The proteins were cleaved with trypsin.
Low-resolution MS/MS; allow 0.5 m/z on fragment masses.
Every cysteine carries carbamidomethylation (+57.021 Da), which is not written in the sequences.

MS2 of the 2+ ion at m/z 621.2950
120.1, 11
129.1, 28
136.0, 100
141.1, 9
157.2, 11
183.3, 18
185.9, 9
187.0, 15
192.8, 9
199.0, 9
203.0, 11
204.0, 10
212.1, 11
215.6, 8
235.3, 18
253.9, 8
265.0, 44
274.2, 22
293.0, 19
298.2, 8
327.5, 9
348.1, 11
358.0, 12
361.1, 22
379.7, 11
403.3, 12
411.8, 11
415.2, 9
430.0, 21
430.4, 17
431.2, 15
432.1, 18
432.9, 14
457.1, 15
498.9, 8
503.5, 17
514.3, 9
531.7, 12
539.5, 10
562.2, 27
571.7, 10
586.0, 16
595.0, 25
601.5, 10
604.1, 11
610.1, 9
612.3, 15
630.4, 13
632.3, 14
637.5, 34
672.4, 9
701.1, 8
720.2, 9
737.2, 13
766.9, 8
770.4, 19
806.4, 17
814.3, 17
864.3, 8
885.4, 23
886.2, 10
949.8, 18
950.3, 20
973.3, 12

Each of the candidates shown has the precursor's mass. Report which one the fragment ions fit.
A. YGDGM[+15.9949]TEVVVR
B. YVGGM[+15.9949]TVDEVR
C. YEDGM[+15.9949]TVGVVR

YEDGM[+15.9949]TVGVVR, option C.

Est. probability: 0.98
Peak identities:
ion	m/z
y2+ +VR	274.2
y4+ +GV	430.4
y6+ +TV	630.4
b2+ +YE	293.0
y1-H2O+	157.2
a2+	265.0